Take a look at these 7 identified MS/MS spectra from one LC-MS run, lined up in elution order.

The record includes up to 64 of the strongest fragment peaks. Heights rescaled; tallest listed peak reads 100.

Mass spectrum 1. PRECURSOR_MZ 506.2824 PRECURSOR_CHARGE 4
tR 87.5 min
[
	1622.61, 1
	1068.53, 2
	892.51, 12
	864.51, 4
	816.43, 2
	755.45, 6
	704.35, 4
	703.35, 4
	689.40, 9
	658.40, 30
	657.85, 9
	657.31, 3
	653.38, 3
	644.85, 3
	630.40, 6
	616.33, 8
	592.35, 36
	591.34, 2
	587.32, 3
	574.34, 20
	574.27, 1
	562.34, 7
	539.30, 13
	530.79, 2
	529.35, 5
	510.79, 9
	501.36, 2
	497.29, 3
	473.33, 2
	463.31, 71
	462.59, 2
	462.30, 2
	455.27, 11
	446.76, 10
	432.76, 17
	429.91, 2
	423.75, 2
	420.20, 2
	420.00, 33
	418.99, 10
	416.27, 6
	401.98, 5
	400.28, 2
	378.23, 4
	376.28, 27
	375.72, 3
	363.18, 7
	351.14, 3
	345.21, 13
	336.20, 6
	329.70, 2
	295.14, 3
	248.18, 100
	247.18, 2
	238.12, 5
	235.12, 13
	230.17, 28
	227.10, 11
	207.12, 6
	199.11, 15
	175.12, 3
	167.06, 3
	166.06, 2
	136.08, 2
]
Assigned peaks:
- 376.28: y1+ +K(tmt)
- 463.31: y2+ +S
- 592.35: y3+ +E
- 689.40: y4+ +P
- 345.21: y4++
- 416.27: b2+ +(tmt)-VS
- 529.35: b3+ +L
- 658.40: b4+ +E
- 755.45: b5+ +P
- 892.51: b6+ +H
- 446.76: b6++
- 510.79: b7++ +Q
- 539.30: b8++ +G
- 616.33: b10++ +PG
- 574.34: y3-H2O+
- 336.20: y4-H2O++
- 530.79: b8-NH3++
- 657.85: b11-H2O++
- 501.36: a3+
- 630.40: a4+
- 864.51: a6+
- 199.11: internal-TP
- 207.12: internal-PH-CO
- 227.10: internal-EP
- 235.12: internal-PH
- 363.18: internal-PHQ
- 420.20: internal-PHQG
- 574.27: internal-PHQGPG
- 230.17: tag ion
Top candidate: (tmt)-VSLEPHQGPGTPESK(tmt) as its M+1 isotope
Confidence in the match: 0.99

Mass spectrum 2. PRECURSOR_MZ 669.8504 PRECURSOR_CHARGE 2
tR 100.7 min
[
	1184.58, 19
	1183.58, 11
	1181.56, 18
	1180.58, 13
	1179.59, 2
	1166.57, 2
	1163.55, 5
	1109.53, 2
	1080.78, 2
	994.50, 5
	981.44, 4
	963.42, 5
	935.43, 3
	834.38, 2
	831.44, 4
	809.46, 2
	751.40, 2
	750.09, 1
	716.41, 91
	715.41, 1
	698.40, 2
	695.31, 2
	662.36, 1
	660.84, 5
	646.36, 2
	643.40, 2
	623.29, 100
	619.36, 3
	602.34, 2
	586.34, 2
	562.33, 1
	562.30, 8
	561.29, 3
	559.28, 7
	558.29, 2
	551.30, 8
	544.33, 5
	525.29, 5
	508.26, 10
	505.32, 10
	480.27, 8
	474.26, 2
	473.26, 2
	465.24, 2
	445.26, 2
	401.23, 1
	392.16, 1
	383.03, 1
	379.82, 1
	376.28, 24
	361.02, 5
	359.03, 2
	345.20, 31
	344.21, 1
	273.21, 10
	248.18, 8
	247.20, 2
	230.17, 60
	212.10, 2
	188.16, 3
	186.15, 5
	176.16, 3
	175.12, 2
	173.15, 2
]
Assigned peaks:
- 376.28: y1+ +K(tmt)
- 505.32: y2+ +E
- 619.36: y3+ +N
- 716.41: y4+ +P
- 831.44: y5+ +D
- 994.50: y6+ +Y
- 345.20: b1+ +(tmt)-D
- 508.26: b2+ +Y
- 623.29: b3+ +D
- 834.38: b5+ +PN
- 963.42: b6+ +E
- 602.34: y3-NH3+
- 698.40: y4-H2O+
- 480.27: a2+
- 935.43: a6+
- 660.84: precursor-H2O++
- 212.10: internal-PN
- 230.17: tag ion
Top candidate: (tmt)-DYDPNEK(tmt)
Confidence in the match: 0.99

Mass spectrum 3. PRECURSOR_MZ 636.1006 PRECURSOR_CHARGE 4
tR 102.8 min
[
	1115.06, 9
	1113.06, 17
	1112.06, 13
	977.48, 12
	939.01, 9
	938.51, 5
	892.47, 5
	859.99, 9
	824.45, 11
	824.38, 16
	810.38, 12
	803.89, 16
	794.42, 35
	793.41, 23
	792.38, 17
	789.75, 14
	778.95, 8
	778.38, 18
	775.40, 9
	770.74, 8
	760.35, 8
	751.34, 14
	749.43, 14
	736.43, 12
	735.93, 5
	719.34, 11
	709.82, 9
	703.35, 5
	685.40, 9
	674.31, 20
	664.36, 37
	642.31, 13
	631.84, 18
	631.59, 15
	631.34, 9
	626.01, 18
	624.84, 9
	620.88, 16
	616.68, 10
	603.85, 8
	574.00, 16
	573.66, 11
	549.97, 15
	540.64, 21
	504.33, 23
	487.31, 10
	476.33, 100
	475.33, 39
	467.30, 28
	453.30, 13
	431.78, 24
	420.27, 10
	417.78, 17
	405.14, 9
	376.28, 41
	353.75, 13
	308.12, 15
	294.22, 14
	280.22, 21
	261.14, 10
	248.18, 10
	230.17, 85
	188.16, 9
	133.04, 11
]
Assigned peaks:
- 376.28: y1+ +K(tmt)
- 504.33: y2+ +Q
- 664.36: y3+ +C(cam)
- 793.41: y4+ +E
- 892.47: y5+ +V
- 803.89: y11++
- 294.22: b1++ +(tmt)-K(tmt)
- 431.78: b3++ +FQ
- 467.30: b4++ +A
- 824.45: b10++
- 549.97: b10+++
- 938.51: b12++ +VE
- 626.01: b12+++
- 487.31: y2-NH3+
- 775.40: y4-H2O+
- 620.88: b7-NH3++
- 685.40: b8-NH3++
- 735.93: b9-NH3++
- 631.34: precursor-NH3++++
- 133.04: imm(C(cam))
- 230.17: tag ion
- 631.59: precursor-NH3++++ 13C
- 631.84: precursor-NH3++++ 13C2
- 736.43: b9-NH3++ 13C
- 939.01: b12++ 13C
Top candidate: (tmt)-K(tmt)FQAPARETC(cam)VEC(cam)QK(tmt) as its M+2 isotope
Confidence in the match: 0.99

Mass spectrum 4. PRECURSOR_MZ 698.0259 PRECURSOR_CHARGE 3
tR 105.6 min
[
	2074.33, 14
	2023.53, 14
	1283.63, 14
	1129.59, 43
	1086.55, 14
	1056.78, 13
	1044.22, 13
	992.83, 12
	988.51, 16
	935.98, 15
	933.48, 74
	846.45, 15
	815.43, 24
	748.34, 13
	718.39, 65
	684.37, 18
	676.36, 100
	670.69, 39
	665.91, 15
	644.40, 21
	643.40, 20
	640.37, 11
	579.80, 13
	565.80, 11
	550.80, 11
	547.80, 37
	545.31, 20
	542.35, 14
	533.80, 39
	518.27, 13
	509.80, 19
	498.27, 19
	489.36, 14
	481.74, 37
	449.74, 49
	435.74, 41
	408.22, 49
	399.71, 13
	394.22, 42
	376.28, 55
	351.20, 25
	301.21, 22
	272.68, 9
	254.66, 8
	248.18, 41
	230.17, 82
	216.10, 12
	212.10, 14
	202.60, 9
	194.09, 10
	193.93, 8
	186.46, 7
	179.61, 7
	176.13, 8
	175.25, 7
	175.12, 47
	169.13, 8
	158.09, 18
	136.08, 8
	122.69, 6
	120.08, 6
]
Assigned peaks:
- 175.12: y1+ +R
- 518.27: y4+ +QTN
- 718.39: y6+ +SL
- 846.45: y7+ +Q
- 933.48: y8+ +S
- 1129.59: y10+ +PV
- 351.20: b3++ +(tmt)-RWE
- 815.43: b4+ +N
- 408.22: b4++
- 481.74: b5++ +M(ox)
- 579.80: b7++ +PV
- 158.09: y1-NH3+
- 684.37: b3-NH3+
- 399.71: b4-NH3++
- 676.36: precursor-CH4SO+++
- 230.17: tag ion
Top candidate: (tmt)-RWENM(ox)PVSQSLQTNR as its M+1 isotope
Confidence in the match: 0.99

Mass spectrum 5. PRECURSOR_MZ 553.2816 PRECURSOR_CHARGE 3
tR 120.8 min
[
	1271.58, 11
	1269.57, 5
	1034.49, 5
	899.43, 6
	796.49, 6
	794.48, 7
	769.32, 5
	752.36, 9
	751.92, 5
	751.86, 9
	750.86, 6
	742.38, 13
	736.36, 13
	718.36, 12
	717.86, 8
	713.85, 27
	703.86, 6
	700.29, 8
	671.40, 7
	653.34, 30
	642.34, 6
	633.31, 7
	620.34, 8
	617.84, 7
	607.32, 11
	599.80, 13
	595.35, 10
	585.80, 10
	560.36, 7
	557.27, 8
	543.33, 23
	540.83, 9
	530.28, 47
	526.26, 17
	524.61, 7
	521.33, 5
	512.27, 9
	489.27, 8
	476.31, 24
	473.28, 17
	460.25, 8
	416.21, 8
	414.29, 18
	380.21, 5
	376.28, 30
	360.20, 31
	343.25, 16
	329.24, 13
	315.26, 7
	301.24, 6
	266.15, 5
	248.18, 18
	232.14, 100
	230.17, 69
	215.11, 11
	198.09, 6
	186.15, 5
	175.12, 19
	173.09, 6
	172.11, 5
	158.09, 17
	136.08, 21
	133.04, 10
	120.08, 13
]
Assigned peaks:
- 175.12: y1+ +R
- 232.14: y2+ +G
- 460.25: y4+ +LN(deam)
- 607.32: y5+ +F
- 736.36: y6+ +E
- 899.43: y7+ +Y
- 329.24: b1+ +(tmt)-V
- 489.27: b2+ +C(cam)
- 380.21: b4++ +NR
- 526.26: b6++ +YE
- 599.80: b7++ +F
- 713.85: b9++ +LN(deam)
- 158.09: y1-NH3+
- 215.11: y2-NH3+
- 718.36: y6-H2O+
- 742.38: b4-NH3+
- 1034.49: b6-NH3+
- 301.24: a1+
- 120.08: imm(F)
- 133.04: imm(C(cam))
- 136.08: imm(Y)
- 230.17: tag ion
Top candidate: (tmt)-VC(cam)NRYEFLN(deam)GR
Confidence in the match: 0.99

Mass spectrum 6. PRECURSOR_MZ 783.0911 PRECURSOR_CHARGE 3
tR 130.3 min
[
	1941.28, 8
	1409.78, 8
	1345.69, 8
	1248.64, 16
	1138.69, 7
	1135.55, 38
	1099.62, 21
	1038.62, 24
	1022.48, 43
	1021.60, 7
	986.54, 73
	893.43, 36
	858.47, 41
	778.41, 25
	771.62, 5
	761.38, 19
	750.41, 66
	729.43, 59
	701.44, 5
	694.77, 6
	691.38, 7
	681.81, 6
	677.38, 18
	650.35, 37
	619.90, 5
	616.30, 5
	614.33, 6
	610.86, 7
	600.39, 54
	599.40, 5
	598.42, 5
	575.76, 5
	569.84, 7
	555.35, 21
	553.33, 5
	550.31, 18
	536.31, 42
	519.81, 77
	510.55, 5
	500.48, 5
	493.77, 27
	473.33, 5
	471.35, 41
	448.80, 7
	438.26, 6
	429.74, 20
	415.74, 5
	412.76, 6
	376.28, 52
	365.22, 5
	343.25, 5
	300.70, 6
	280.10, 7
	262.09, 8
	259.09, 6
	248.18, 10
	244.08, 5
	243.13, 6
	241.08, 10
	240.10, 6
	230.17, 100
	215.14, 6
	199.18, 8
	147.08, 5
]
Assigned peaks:
- 376.28: y1+ +K(tmt)
- 536.31: y2+ +C(cam)
- 650.35: y3+ +N
- 778.41: y4+ +Q
- 893.43: y5+ +D
- 1022.48: y6+ +E
- 1135.55: y7+ +L
- 1248.64: y8+ +I
- 471.35: b2+ +K(tmt)L
- 600.39: b3+ +E
- 300.70: b3++
- 729.43: b4+ +E
- 365.22: b4++
- 858.47: b5+ +E
- 429.74: b5++
- 986.54: b6+ +Q
- 493.77: b6++
- 1099.62: b7+ +I
- 550.31: b7++
- 761.38: y4-NH3+
- 701.44: a4+
- 215.14: internal-LE-CO
- 241.08: internal-EE-H2O
- 243.13: internal-LE
- 259.09: internal-EE
- 230.17: tag ion
Top candidate: K(tmt)LEEEQIILEDQNC(cam)K(tmt)
Confidence in the match: 0.98

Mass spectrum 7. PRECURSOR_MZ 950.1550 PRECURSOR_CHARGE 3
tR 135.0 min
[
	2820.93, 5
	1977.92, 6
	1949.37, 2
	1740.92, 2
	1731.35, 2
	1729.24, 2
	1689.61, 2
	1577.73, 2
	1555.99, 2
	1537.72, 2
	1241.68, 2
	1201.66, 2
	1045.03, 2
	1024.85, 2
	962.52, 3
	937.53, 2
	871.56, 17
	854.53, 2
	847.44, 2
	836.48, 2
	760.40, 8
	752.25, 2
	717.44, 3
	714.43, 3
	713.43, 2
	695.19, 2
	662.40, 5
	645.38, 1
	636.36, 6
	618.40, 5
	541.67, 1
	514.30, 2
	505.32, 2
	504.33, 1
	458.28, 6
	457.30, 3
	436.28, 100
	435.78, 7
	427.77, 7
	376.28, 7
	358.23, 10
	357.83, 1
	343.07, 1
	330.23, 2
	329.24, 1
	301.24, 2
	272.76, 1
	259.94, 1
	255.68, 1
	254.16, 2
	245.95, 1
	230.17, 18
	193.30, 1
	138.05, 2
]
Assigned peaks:
- 376.28: y1+ +K(tmt)
- 505.32: y2+ +E
- 618.40: y3+ +L
- 871.56: y5+ +PR
- 436.28: y5++
- 636.36: y9++
- 1045.03: y17++
- 358.23: b1+ +(tmt)-Q
- 457.30: b2+ +V
- 645.38: b4+ +TS
- 760.40: b5+ +N(deam)
- 847.44: b6+ +S
- 1977.92: b17+
- 854.53: y5-NH3+
- 427.77: y5-NH3++
- 330.23: a1+
- 254.16: internal-PR
- 230.17: tag ion
Top candidate: (tmt)-QVTSN(deam)SLSGTQEDGLDDPRLEK(tmt)
Confidence in the match: 0.90

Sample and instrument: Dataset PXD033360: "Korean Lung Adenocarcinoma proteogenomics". This sample is of Homo sapiens origin. The sample: material: lung tissue; clinical group: never-smoker lung adenocarcinoma without EGFR or ALK alteration; extract: tryptic peptides, high-pH reversed-phase fraction, global proteome; fraction: 14. Peptides were produced with trypsin as the protease. Tandem mass spectra were obtained on Q Exactive by means of HCD fragmentation.